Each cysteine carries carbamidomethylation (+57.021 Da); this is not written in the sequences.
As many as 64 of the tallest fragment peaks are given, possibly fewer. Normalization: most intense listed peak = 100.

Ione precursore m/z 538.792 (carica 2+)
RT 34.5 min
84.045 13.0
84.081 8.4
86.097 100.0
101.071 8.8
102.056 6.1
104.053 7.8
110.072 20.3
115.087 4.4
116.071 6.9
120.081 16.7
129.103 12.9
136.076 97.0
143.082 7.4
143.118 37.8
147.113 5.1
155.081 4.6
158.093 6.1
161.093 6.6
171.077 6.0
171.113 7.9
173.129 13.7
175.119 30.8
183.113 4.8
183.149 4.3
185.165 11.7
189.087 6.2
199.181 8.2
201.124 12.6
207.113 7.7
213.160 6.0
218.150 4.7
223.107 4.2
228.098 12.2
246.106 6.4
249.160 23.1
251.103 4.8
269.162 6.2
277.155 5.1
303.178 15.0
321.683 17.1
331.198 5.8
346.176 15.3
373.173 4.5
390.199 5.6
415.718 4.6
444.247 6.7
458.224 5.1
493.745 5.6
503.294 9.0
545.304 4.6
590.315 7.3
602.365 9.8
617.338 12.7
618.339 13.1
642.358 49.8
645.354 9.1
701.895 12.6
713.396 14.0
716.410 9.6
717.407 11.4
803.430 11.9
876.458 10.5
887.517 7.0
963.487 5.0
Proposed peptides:
- LSYAPLQER	almost certain, 99%
Elemental formula: C48H77N13O15
Cleavages seen: 6 of 8
From protein: Type VII secretion protein EccE (eccE, A0ABY6ICL6)
Location: 226-234
Species: Streptomyces peucetius
Annotated peaks: imm(L/I) 86.097; imm(Y) 136.076; y(5) 642.358; y(1) 175.119; y(5)(2+) 321.683; b(3)-H2O 346.176; y(6) 713.396; a(2) 173.129; imm(E-H2O) 84.045; b(2) 201.124; y(7) 876.458; imm(Q) 101.071; imm(E) 102.056; y(1)-NH3 158.093; y(8) 963.487; b(2)-H2O 183.113; internal SY 251.103; y(4) 545.304; internal SY-CO 223.107

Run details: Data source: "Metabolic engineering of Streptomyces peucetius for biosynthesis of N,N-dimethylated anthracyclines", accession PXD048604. Sample from Streptomyces peucetius subsp. caesius. Peptides were generated by digestion with trypsin. Instrument used: Q Exactive HF. Fragmentation used: HCD.